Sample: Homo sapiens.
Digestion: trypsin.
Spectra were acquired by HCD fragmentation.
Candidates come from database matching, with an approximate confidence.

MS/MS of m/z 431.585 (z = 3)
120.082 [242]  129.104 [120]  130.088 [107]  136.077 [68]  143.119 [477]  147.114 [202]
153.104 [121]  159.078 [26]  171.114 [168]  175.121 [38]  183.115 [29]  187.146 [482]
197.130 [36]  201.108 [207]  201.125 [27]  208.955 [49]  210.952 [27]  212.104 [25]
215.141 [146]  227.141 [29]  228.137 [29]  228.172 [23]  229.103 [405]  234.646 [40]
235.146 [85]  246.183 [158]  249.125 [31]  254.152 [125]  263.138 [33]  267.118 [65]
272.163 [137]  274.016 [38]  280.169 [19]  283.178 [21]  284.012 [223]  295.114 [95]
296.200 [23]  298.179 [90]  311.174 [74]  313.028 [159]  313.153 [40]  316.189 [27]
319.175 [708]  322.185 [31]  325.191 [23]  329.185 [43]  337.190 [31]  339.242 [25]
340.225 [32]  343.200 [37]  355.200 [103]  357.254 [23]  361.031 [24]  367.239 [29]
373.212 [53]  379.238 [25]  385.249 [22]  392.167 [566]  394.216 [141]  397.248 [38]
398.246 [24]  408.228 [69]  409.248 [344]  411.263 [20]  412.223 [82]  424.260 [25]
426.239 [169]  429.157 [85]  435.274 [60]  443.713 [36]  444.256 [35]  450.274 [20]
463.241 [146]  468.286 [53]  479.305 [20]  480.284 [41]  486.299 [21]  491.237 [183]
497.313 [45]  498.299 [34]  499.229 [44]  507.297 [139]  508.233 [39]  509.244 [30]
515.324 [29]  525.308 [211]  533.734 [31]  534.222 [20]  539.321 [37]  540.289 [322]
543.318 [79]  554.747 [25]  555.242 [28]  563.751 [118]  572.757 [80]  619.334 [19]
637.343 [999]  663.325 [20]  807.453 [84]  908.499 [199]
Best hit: AVTLTGLPMYVK
Est. probability: 0.99
Chemical formula: C60H101N13O16S
Matched peaks:
| m/z | ion |
|---|---|
| 637.343 | y5 |
| 319.175 | y5^2 |
| 392.167 | int PMY |
| 187.146 | int TL-CO |
| 143.119 | a2 |
| 229.103 | int PM |
| 409.248 | y3 |
| 540.289 | y4 |
| 525.308 | b6-H2O |
| 201.108 | int PM-CO |
| 147.114 | y1 |
| 908.499 | y8 |
| 491.237 | int PMYV |
| 171.114 | b2 |
| 246.183 | y2 |
| 215.141 | int TL |
| 272.163 | b3 |
| 254.152 | b3-H2O |
| 153.104 | b2-H2O |
| 129.104 | y1-H2O |
| 130.088 | y1-NH3 |
| 295.114 | int MY |
| 298.179 | int TLT-H2O |
| 807.453 | y7 |
| 543.318 | b6 |
| 136.077 | imm. Y |
| 267.118 | int MY-CO |
| 373.212 | int TLTG |
| 468.286 | b5-H2O |
| 197.130 | int TL-H2O |
| 367.239 | b4-H2O |
| 515.324 | a6 |
| 183.115 | int VT-H2O |
| 201.125 | int VT |
| 316.189 | int TLT |
| 159.078 | int TG |
| 357.254 | a4 |
| 228.172 | y2-H2O |
| 385.249 | b4 |
| 486.299 | b5 |